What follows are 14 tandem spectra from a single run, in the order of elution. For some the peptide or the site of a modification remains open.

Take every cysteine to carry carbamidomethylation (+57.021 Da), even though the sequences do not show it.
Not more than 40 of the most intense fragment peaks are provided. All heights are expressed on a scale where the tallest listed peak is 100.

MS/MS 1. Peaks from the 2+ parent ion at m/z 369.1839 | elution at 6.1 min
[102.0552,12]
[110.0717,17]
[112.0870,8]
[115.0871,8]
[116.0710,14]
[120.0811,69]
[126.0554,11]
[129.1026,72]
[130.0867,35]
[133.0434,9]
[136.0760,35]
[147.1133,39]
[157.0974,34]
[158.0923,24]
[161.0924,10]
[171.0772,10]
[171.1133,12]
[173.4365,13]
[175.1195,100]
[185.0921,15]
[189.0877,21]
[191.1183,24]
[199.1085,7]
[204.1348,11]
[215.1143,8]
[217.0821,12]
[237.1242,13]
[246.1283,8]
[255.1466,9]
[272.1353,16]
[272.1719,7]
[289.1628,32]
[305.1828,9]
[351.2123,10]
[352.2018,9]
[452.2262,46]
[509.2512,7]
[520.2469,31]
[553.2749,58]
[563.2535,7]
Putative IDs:
  SPTYGGR, probability 55%
What each peak is: imm(R-17) 112.0870 | imm(Y) 136.0760 | a2 157.0974 | y1-17 158.0923 | int PT-28 171.1133 | y1 175.1195 | b2 185.0921 | int PT 199.1085 | y2-17 215.1143 | y3-17 272.1353 | y3 289.1628 | y4 452.2262 | y5 553.2749 | b6 563.2535

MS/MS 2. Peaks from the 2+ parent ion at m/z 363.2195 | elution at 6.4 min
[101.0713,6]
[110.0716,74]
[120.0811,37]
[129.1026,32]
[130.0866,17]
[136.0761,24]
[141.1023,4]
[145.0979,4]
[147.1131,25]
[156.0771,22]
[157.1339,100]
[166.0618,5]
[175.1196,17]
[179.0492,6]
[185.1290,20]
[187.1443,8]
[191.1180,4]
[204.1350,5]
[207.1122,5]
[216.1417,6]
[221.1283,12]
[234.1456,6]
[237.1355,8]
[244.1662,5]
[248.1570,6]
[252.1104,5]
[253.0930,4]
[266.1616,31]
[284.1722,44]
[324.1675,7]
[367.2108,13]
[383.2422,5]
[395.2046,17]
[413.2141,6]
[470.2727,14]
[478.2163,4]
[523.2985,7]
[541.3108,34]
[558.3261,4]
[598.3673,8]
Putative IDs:
  ALASVHK, probability 95%
What each peak is: imm(H) 110.0716 | y1-18 129.1026 | y1-17 130.0866 | y1 147.1131 | a2 157.1339 | b2 185.1290 | int VH 237.1355 | y2-18 266.1616 | y2 284.1722 | int SVH 324.1675 | y3 383.2422 | int ASVH 395.2046 | y4 470.2727 | y5-18 523.2985 | y5 541.3108

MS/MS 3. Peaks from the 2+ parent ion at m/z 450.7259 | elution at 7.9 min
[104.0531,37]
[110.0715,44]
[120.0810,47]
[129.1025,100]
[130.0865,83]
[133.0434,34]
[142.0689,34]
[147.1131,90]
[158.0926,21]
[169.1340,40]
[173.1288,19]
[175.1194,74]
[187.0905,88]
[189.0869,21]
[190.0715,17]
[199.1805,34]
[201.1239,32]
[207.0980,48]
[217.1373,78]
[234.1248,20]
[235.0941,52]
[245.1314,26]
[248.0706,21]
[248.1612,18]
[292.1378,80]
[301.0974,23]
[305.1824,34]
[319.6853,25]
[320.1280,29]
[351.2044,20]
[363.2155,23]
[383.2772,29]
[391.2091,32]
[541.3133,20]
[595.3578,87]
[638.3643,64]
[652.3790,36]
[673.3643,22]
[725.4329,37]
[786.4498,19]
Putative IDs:
  MMPGHVTK, probability 80%
What each peak is: imm(M) 104.0531 | imm(H) 110.0715 | y1-18 129.1025 | y1-17 130.0865 | y1 147.1131 | a2 235.0941 | y2 248.1612 | y6^2+ 319.6853 | int PGHV 391.2091 | y5 541.3133 | y6 638.3643

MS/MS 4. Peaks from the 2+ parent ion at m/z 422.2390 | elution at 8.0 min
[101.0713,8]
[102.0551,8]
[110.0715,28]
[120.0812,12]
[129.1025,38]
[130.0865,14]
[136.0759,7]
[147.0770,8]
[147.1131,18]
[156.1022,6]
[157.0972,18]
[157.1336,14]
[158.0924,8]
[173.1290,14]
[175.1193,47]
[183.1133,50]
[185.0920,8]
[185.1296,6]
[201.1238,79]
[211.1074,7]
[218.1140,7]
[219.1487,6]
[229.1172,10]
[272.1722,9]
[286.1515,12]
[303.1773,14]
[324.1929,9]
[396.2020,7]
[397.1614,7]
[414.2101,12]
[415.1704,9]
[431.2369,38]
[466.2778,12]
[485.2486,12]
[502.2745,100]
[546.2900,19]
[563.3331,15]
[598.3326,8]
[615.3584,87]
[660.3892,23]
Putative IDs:
  EVLAQQR, probability 90%
What each peak is: imm(Q) 101.0713 | a1 102.0551 | int LA-28 157.1336 | y1-17 158.0924 | y1 175.1193 | int LA 185.1296 | a2 201.1238 | b2-18 211.1074 | b2 229.1172 | y2-17 286.1515 | y2 303.1773 | b3-18 324.1929 | y3-17 414.2101 | y3 431.2369 | y4-17 485.2486 | y4 502.2745 | y5-17 598.3326 | y5 615.3584

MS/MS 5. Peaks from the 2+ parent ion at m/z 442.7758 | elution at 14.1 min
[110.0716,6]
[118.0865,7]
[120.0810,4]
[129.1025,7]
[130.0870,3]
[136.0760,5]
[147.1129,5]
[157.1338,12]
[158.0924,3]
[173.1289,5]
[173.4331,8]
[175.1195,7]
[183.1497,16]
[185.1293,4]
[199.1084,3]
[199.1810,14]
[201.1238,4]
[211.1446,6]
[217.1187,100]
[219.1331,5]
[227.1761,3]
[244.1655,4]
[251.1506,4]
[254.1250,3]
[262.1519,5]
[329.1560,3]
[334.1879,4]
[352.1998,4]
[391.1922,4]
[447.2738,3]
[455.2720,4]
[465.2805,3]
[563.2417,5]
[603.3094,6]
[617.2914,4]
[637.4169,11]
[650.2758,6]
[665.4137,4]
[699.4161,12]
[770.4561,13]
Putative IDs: unassigned

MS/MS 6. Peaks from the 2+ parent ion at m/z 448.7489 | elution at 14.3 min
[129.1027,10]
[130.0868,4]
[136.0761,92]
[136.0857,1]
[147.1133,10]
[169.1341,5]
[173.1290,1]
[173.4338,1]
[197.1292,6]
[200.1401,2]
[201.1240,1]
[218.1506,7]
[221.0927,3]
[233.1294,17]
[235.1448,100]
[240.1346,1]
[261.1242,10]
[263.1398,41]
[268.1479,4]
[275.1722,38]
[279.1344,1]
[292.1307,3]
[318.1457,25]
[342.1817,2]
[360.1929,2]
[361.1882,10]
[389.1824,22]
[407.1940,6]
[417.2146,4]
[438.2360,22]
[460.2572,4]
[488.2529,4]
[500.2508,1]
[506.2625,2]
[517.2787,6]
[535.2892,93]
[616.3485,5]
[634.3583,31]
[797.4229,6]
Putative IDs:
  VYVPYGAK, probability 99%
What each peak is: y1-18 129.1027 | y1-17 130.0868 | imm(Y) 136.0761 | y1 147.1133 | int VP-28 169.1341 | int VP 197.1292 | y2-18 200.1401 | y2-17 201.1240 | y2 218.1506 | int YG 221.0927 | int PY-28 233.1294 | a2 235.1448 | int PY 261.1242 | b2 263.1398 | y5^2+ 268.1479 | y3 275.1722 | int YGA 292.1307 | int PYG 318.1457 | int YVP 360.1929 | int PYGA 389.1824 | int VPYG 417.2146 | y4 438.2360 | y5 535.2892 | y6 634.3583 | y7 797.4229

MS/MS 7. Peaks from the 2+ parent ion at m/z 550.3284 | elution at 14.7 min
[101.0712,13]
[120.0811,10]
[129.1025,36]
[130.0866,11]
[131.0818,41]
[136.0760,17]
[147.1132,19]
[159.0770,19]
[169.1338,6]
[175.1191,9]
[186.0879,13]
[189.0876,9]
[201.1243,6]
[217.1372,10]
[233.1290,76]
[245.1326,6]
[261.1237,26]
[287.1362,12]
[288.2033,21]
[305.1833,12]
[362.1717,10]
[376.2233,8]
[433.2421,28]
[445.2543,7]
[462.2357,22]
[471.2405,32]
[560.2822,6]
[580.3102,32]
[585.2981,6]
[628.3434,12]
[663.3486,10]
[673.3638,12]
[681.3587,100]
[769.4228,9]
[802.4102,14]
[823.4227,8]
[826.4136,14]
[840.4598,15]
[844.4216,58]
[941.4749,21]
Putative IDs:
  RVEAEIAALK, probability 80%
What each peak is: y1-18 129.1025 | y1-17 130.0866 | y1 147.1132 | b5 585.2981 | b6-17 681.3587 | b7 769.4228 | b8-17 823.4227 | b8 840.4598

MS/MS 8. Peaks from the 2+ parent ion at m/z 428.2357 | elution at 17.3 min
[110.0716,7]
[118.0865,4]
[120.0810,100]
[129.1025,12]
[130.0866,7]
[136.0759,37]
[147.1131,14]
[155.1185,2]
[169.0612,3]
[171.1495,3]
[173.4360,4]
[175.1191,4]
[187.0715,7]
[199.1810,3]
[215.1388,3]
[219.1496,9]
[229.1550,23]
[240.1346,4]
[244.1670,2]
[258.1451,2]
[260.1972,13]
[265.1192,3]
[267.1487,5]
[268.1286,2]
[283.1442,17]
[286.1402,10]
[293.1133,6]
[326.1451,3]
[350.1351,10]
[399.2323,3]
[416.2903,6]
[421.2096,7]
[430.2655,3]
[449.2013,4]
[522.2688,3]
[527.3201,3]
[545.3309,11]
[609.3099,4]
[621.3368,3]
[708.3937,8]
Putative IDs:
  FYEGVIK, probability 95%
What each peak is: imm(F) 120.0810 | y1-18 129.1025 | y1-17 130.0866 | imm(Y) 136.0759 | y1 147.1131 | int EG-18 169.0612 | int EG 187.0715 | y2 260.1972 | int YE-28 265.1192 | int EGV-18 268.1286 | a2 283.1442 | int EGV 286.1402 | int YE 293.1133 | int YEG 350.1351 | y4 416.2903 | int YEGV 449.2013 | y5-18 527.3201 | y5 545.3309 | y6 708.3937

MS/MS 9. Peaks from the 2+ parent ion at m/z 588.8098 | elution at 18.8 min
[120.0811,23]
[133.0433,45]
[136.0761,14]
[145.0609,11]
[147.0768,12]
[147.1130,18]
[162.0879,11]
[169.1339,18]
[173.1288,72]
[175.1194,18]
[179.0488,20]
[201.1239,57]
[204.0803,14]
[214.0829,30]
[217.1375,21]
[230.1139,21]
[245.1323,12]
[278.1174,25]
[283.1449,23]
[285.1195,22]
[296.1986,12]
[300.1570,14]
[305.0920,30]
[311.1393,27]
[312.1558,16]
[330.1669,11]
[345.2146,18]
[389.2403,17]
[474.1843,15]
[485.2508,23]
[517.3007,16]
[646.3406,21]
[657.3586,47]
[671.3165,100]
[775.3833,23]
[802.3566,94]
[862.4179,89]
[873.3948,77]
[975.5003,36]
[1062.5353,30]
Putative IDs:
  LSLSEEQLEK isolated at M+1, probability 90%
What each peak is: y1 147.1130 | a2 173.1288 | b2 201.1239 | b3-18 296.1986 | int LSE-18 312.1558 | int LSE 330.1669 | y3 389.2403 | int SEEQ 474.1843 | y4 517.3007 | y5 646.3406 | y6 775.3833 | y7 862.4179 | y8 975.5003 | y9 1062.5353

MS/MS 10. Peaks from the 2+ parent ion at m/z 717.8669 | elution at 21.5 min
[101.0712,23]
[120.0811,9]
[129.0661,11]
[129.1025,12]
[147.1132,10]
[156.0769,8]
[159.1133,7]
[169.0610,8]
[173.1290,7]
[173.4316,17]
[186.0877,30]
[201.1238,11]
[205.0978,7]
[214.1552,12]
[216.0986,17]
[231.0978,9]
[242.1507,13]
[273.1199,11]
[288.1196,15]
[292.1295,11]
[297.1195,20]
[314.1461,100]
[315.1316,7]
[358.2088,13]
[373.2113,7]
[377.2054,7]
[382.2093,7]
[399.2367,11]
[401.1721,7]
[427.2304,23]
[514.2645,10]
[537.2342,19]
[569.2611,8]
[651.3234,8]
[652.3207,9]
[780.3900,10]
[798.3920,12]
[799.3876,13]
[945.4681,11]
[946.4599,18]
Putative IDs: no reliable match

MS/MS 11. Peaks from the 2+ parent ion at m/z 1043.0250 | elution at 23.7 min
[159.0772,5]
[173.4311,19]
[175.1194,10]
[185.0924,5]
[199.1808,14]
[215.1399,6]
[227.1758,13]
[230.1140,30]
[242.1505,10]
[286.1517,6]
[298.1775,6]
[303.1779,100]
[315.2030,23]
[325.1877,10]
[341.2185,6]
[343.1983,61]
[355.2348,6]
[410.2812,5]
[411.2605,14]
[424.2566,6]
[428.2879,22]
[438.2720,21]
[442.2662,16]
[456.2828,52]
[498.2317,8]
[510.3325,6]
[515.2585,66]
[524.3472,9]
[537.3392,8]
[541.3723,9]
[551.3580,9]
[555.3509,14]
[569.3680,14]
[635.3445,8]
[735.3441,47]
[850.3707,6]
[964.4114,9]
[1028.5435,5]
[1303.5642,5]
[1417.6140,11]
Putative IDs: not identified

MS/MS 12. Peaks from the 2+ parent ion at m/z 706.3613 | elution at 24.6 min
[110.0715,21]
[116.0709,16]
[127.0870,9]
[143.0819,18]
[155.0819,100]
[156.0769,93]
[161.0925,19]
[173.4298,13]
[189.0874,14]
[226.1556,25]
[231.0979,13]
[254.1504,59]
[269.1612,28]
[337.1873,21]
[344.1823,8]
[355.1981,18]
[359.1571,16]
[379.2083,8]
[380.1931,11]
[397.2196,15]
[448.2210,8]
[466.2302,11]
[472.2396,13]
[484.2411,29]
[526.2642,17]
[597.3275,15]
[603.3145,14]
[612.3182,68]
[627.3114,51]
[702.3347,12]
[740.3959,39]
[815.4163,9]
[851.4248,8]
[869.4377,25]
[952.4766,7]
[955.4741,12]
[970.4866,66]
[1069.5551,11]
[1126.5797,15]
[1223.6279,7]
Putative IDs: no confident match

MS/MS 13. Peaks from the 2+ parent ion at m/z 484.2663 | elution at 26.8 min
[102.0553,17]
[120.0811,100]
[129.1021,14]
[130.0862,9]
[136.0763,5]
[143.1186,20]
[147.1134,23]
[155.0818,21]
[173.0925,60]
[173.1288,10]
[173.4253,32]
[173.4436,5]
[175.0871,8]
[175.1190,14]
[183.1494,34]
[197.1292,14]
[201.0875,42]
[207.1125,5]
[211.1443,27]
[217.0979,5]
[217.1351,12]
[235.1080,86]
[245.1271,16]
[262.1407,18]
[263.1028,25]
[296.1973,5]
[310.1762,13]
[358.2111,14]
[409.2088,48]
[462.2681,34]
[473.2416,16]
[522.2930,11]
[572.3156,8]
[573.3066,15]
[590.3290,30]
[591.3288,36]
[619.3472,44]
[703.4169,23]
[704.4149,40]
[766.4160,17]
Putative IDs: unknown

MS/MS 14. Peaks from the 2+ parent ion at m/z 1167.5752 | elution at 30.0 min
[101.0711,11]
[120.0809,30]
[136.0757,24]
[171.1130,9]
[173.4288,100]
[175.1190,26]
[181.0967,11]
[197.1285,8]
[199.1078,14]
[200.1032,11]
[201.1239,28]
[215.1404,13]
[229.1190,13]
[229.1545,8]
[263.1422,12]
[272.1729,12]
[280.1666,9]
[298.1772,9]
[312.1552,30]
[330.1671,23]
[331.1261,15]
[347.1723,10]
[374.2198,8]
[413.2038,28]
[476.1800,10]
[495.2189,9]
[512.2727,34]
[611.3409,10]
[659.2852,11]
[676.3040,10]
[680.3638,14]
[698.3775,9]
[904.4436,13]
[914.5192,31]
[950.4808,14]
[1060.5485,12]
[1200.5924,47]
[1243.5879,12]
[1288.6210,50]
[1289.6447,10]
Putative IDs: not identified

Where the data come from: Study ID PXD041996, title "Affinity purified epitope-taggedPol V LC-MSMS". This one is from Arabidopsis thaliana. Sample conditions: strain: T87 cell line; material: cultured cells; genotype: stably expressing 3xFLAG-10xHis-NRPE1 and GFP; extract: anti-FLAG affinity purified Pol V complex; medium: JPL3 medium. The peptides come from proteins digested with trypsin. Tandem mass spectra were obtained on Q Exactive by means of HCD fragmentation.